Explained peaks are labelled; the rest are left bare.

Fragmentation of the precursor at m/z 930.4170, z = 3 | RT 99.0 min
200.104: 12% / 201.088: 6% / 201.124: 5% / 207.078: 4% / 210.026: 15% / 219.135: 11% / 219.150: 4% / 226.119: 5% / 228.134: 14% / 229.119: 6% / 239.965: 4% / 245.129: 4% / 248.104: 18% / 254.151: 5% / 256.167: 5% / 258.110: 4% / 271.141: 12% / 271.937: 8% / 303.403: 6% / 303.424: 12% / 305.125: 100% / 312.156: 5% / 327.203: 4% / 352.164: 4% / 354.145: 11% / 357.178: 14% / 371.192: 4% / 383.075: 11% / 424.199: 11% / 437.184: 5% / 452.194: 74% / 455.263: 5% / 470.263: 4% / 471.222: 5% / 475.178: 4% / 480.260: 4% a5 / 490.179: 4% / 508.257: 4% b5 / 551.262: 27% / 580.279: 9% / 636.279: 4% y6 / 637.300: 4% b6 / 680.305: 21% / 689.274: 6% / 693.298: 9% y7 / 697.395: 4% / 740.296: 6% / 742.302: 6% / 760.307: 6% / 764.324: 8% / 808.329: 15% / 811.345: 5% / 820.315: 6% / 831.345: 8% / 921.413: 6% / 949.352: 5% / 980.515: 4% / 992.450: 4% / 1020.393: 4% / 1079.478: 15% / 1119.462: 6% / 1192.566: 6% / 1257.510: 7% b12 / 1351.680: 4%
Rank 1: GFGFVEMSSDAEAQAAISALNGSEMGGR
Conf.: low
Measured neutral mass: 2788.229 Da

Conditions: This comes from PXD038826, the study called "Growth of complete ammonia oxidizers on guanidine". Material from Candidatus Nitrospira inopinata was analysed. The peptides result from digestion with trypsin. The instrument was Q Exactive HF, and the fragmentation method was HCD.